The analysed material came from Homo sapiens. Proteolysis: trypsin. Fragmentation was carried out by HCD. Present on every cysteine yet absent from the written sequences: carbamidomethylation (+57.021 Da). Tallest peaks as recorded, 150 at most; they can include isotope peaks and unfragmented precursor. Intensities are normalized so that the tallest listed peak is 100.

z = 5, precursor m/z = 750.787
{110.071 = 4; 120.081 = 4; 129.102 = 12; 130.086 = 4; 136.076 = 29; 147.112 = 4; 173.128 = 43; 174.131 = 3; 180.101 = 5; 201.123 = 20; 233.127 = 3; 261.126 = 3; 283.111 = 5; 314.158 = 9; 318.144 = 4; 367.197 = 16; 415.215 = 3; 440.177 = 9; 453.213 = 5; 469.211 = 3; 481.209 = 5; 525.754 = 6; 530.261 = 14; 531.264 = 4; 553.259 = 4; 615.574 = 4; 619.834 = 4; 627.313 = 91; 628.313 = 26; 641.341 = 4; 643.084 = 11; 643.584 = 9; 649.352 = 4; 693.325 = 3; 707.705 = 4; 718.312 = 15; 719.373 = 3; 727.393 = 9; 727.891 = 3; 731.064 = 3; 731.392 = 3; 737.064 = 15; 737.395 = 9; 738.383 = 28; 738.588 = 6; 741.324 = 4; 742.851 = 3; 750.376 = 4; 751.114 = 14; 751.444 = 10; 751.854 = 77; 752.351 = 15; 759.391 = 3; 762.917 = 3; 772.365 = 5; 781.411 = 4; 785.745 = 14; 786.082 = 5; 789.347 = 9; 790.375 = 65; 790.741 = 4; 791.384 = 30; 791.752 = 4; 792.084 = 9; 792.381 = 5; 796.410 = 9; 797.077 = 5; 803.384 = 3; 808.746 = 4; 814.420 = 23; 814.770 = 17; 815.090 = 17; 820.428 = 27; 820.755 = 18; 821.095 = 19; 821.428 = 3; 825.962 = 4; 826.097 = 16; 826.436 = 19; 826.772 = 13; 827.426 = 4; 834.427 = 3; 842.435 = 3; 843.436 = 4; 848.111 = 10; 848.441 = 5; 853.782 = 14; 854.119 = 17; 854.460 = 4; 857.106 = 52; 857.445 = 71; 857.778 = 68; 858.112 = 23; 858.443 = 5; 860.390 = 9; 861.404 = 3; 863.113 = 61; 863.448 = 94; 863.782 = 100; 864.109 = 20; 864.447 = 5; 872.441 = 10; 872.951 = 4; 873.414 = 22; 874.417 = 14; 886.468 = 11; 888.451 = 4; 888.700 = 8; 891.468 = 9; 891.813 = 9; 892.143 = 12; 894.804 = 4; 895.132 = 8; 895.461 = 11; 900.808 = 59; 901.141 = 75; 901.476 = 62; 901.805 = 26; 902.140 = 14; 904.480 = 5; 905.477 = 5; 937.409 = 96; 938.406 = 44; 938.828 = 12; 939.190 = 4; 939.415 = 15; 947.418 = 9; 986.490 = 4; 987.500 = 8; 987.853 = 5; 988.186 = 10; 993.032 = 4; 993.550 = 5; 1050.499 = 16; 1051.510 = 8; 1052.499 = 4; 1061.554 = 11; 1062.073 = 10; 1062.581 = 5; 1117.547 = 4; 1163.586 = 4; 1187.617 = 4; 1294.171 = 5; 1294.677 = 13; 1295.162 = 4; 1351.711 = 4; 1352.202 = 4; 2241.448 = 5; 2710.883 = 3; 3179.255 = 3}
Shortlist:
  SIVDFVKDHGNIKAFISIHSYSQLLM(+15.99)YPYGYK - 99%
Molecular formula: C176H261N41O48S
Share of listed intensity explained: 55%
Cleavages seen: 16 of 31
Species: Homo sapiens
Neutral mass: 3748.899 Da
Order not shown by the fragments: S1-I2, V3-D4, F5-D8, H9-K13, F15-I18, H19-S20, Y21-S22, G30-Y31
Peak labels: 110.07 = imm. H, 120.08 = imm. F, 129.10 = y(1)-H2O, 130.09 = y(1)-NH3, 136.08 = imm. Y, 147.11 = y(1), 173.13 = a(2), 174.13 = a(2) isotope, 201.12 = b(2), 261.13 = LM(+15.99) internal, 314.16 = y(5)^2+, 318.14 = PYG internal, 367.20 = y(3), 415.22 = b(4), 469.21 = y(7)^2+, 481.21 = YPYG internal, 525.75 = y(8)^2+, 530.26 = y(4), 531.26 = y(4) isotope, 627.31 = y(5), 628.31 = y(5) isotope, 727.39 = b(13)^2+, 727.89 = b(13)^2+ isotope, 737.06 = b(20)^3+, 737.40 = b(20)^3+ isotope, 762.92 = b(14)^2+, 790.38 = y(6), 791.38 = y(6) isotope, 792.38 = y(6) 2nd isotope, 820.43 = b(22)^3+, 863.11 = b(23)^3+, 863.45 = b(23)^3+ isotope, 863.78 = b(23)^3+ 2nd isotope, 873.41 = y(7)-CH4SO, 874.42 = y(7)-CH4SO isotope, 886.47 = b(8)-H2O, 900.81 = b(24)^3+, 901.14 = b(24)^3+ isotope, 901.48 = b(24)^3+ 2nd isotope, 901.81 = b(24)^3+ 3rd isotope, 904.48 = b(8), 905.48 = b(8) isotope, 937.41 = y(7), 938.41 = y(7) isotope, 939.42 = y(7) 2nd isotope, 987.50 = b(26)^3+, 993.03 = b(18)^2+, 1050.50 = y(8), 1051.51 = y(8) isotope, 1163.59 = y(9), 1294.17 = b(23)^2+, 1294.68 = b(23)^2+ isotope